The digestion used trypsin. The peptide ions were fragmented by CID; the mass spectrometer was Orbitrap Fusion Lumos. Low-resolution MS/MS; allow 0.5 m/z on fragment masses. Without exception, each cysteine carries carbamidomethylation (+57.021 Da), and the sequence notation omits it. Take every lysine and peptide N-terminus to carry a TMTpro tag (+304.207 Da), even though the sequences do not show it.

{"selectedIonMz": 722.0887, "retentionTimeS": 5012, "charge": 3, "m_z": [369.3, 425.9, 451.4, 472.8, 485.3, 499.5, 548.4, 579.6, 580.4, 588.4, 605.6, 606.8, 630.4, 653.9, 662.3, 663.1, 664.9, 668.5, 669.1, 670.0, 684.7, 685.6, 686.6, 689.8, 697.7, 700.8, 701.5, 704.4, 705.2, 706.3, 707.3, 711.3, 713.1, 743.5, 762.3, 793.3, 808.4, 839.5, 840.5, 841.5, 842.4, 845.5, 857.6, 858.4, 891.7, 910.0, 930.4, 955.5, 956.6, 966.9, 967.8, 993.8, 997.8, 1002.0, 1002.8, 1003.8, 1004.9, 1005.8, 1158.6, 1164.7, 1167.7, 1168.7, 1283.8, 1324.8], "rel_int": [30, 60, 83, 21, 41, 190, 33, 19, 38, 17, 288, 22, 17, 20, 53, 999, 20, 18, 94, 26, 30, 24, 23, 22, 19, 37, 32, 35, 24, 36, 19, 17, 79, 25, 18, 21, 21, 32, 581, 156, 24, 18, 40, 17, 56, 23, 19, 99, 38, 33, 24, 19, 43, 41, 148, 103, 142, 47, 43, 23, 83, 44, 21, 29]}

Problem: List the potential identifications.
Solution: KLFPDDPYEK (0.99)

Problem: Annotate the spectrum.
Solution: {"b1^2": 369.3, "b2^2": 425.9, "y1": 451.4, "b3^2": 499.5, "y2": 580.4, "b5^2": 605.6, "b6^2": 663.1, "y3": 743.5, "y4": 840.5, "y4 iso1": 841.5, "b9^2": 857.6, "y5": 955.5, "y5 iso1": 956.6, "b3": 997.8, "y7": 1167.7, "y7 iso1": 1168.7, "b6": 1324.8}